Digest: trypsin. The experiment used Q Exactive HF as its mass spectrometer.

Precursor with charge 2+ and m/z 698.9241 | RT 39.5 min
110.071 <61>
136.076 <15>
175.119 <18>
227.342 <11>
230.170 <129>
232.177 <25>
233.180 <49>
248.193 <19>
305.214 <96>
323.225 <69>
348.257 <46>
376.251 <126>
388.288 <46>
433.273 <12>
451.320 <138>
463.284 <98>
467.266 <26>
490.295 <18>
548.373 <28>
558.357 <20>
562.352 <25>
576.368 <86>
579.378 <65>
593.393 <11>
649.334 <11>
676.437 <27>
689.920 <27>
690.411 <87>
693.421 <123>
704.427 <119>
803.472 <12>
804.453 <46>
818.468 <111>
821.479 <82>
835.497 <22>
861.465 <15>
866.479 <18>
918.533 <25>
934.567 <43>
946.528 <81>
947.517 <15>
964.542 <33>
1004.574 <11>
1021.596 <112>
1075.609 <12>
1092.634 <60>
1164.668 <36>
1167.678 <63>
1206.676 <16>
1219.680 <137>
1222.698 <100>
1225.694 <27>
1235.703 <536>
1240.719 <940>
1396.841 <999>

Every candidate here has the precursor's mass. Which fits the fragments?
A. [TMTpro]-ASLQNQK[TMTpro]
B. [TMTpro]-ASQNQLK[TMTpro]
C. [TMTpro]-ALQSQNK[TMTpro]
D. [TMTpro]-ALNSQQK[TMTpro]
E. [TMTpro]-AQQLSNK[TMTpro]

Option A: [TMTpro]-ASLQNQK[TMTpro].

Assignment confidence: near certain
Fragment annotation: {"305.214": "cleaved tag", "348.257": "a1", "376.251": "b1", "451.320": "y1", "463.284": "b2", "548.373": "a3", "558.357": "b3-H2O", "562.352": "y2-NH3", "576.368": "b3", "579.378": "y2", "689.920": "precursor-H2O++", "690.411": "precursor-NH3++", "693.421": "y3", "704.427": "b4", "803.472": "y4-H2O", "804.453": "y4-NH3", "818.468": "b5", "821.479": "y4", "918.533": "a6", "934.567": "y5", "946.528": "b6", "1004.574": "y6-NH3", "1021.596": "y6", "1396.841": "precursor"}